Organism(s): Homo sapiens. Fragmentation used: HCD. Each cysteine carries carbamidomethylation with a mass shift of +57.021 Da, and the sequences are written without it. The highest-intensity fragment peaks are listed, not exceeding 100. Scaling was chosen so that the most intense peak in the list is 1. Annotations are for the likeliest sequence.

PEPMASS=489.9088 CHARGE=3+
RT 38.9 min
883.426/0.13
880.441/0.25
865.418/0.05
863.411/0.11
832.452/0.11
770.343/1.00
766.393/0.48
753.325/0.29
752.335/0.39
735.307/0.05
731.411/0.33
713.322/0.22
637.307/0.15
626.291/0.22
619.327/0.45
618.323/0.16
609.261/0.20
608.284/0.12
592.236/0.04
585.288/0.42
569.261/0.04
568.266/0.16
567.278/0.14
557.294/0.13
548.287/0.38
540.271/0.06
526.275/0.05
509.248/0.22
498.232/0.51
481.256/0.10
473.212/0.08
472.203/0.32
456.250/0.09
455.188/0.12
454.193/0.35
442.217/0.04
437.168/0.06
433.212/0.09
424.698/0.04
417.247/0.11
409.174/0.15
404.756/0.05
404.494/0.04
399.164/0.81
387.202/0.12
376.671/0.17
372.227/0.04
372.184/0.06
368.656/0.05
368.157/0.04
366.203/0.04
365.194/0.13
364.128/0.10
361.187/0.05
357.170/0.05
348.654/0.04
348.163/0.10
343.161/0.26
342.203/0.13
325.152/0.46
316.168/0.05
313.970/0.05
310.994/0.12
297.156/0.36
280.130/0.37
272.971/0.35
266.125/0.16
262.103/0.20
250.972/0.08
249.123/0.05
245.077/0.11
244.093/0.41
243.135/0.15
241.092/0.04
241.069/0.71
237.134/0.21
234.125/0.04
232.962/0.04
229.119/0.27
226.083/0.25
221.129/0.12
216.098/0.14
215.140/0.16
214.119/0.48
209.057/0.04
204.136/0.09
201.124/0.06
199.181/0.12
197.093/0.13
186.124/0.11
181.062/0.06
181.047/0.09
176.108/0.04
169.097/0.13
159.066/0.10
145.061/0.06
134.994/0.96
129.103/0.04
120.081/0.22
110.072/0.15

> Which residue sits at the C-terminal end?
Aspartate, written D.

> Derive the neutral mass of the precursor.
First m/z − 1.00728, then × 3: 1466.705 Da.

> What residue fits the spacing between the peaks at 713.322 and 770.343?
Observed difference: 57.021. Matching residue: glycine (G). Residue mass: 57.021.

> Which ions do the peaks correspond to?
m/z 262.103: y2 +QD
m/z 399.164: y3 +H
m/z 498.232: y4 +V
m/z 626.291: y5 +Q
m/z 713.322: y6 +S
m/z 770.343: y7 +G
m/z 883.426: y8 +L
m/z 442.217: y8++
m/z 244.093: b2 +EN
m/z 343.161: b3 +V
m/z 472.203: b4 +E
m/z 585.288: b5 +L
m/z 245.077: y2-NH3
m/z 608.284: y5-H2O
m/z 609.261: y5-NH3
m/z 348.163: y6-H2O++
m/z 348.654: y6-NH3++
m/z 752.335: y7-H2O
m/z 753.325: y7-NH3
m/z 376.671: y7-H2O++
m/z 865.418: y8-H2O
m/z 433.212: y8-H2O++
m/z 226.083: b2-H2O
m/z 325.152: b3-H2O
m/z 454.193: b4-H2O
m/z 567.278: b5-H2O
m/z 568.266: b5-NH3
m/z 216.098: a2
m/z 557.294: a5
m/z 145.061: internal GS
m/z 186.124: internal NV-CO
m/z 201.124: internal VE-CO
m/z 214.119: internal NV
m/z 215.140: internal EL-CO
m/z 229.119: internal VE
m/z 237.134: internal VH
m/z 243.135: internal EL
m/z 266.125: internal HQ
m/z 342.203: internal VEL
m/z 365.194: internal QVH
m/z 110.072: imm(H)

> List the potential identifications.
1. ENVELLGSQVHQD | 99%

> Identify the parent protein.
Transmembrane protein 44 (TMEM44, Q2T9K0), residues 452 to 464.

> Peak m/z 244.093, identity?
m/z 244.093 is due to b2, that is, the first 2 residues (EN), charge 1+.

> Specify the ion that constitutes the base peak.
m/z 770.343 is due to y7, that is, the last 7 residues (GSQVHQD), charge 1+.